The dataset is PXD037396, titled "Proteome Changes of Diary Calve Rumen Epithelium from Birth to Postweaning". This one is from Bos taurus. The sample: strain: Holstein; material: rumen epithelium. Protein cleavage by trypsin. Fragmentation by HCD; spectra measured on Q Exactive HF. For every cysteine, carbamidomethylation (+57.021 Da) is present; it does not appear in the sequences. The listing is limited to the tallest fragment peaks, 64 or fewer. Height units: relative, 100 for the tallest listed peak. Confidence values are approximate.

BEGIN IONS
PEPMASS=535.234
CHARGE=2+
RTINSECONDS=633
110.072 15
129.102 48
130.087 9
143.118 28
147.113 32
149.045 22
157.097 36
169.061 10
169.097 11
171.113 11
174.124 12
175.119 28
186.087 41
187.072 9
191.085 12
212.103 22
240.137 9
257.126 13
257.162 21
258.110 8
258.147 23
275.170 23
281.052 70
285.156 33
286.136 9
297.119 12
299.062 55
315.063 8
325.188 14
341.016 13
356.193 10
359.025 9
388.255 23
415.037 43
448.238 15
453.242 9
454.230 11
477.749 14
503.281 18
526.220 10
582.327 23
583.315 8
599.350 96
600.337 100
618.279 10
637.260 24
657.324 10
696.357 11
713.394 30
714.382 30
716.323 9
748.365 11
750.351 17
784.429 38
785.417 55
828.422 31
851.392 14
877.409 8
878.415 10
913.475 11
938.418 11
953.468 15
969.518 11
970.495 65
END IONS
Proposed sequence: MSTLSCENK
Match confidence: 0.90
Modifications: only the fixed ones | Chemical formula: C41H72N12O17S2 | Share of listed intensity explained: 11% | Bonds covered: 5 of 8 | Residues whose order the peaks leave open: S5-N8
Matched peaks: 129.102 [y1-H2O], 130.087 [y1-NH3], 147.113 [y1], 191.085 [a2], 637.260 [y5], 750.351 [y6], 851.392 [y7], 938.418 [y8]
Probable co-eluting peptide: VGQANPNLQK (2+), giving 157.097 [b2], 275.170 [y2], 285.156 [b3], 356.193 [b4], 388.255 [y3], 599.350 [y5], 713.394 [y6], 784.429 [y7]